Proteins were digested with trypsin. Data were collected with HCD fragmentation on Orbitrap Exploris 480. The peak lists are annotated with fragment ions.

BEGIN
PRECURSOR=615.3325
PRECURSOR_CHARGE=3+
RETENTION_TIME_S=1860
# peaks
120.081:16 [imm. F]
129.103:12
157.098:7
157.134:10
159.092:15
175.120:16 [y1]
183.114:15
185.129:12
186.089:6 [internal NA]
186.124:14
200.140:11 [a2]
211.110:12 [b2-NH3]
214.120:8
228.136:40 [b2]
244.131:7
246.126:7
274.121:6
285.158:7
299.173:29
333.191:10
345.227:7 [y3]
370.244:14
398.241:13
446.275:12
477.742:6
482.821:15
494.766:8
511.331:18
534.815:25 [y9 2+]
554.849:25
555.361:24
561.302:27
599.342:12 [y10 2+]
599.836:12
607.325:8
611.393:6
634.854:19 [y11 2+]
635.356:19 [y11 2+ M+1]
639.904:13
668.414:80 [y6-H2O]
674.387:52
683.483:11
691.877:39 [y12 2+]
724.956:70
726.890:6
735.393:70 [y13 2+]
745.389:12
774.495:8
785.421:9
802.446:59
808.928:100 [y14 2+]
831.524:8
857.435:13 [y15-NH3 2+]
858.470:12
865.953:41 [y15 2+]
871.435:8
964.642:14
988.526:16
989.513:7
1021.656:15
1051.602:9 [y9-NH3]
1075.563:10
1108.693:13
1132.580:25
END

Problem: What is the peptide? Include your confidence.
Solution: LNFSNAEPERIVEGIR (confidence 0.99)
Looks chimeric with: LANVIGGLSGPAIKPVALR (3+, m/z 616.05): 185.129 b2, 299.173 b3, 398.241 b4, 555.361 y5, 964.642 y9, 1021.656 y10, 1108.693 y11